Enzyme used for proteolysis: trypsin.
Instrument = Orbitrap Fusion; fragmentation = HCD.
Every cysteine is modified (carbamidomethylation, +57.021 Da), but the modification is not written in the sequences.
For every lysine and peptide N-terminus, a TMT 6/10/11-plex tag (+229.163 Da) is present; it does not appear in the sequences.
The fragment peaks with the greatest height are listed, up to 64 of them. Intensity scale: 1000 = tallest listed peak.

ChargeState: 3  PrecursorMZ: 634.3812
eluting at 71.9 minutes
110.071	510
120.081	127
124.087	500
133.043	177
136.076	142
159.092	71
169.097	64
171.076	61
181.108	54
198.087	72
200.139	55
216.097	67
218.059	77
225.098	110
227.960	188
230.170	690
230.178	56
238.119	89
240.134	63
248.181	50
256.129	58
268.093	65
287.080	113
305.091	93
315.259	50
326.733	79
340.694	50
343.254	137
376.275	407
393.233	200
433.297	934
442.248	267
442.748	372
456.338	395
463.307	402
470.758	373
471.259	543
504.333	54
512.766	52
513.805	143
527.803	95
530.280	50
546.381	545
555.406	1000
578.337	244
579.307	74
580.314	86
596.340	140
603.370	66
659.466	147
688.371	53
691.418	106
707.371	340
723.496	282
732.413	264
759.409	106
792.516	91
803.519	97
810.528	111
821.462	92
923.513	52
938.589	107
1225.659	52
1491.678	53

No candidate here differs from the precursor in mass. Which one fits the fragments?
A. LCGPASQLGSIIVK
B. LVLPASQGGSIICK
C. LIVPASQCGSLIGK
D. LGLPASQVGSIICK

(C)
b and y ions matched in the spectrum: 2 for A, 6 for B, 11 for C and 2 for D.

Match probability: 99%
Peak identities:
b3	555.41
y2	433.30
whole tag	230.17
y3	546.38
y1	376.28
b2	456.34
b5	723.50
imm(C(cam))	133.04
y4	659.47
b1	343.25
internal CGS-H2O	287.08
b6	810.53
b7	938.59
y6	803.52
internal CGS	305.09
b6-H2O	792.52
internal PAS-H2O	238.12
internal PAS	256.13
a1	315.26